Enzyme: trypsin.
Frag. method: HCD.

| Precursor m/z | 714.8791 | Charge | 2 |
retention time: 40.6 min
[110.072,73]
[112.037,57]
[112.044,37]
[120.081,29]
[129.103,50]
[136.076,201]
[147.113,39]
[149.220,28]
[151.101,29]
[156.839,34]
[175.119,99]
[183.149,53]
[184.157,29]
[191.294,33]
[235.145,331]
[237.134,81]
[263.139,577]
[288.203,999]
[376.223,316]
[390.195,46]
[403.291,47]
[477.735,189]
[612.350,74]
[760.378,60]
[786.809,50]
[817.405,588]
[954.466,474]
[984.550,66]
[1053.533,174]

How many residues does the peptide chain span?
12 residues in total.

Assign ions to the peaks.
110.072 = imm(H) | 136.076 = imm(Y) | 175.119 = y1 | 235.145 = a2 | 237.134 = int. VH | 263.139 = b2 | 288.203 = y2 | 376.223 = b3 | 477.735 = y8 2+ | 612.350 = b5 | 760.378 = y6 | 817.405 = y7 | 954.466 = y8 | 1053.533 = y9

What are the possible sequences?
VYIVHGVQ[Deamidated]EDLR (99%)

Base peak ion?
The peak at m/z 288.203 is assigned to y2, which represents the last 2 residues (LR), charge 1+.

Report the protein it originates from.
Exosome complex component RRP42 (EXOSC7, Q15024), residues 12 to 23.

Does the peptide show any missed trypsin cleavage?
No site was missed.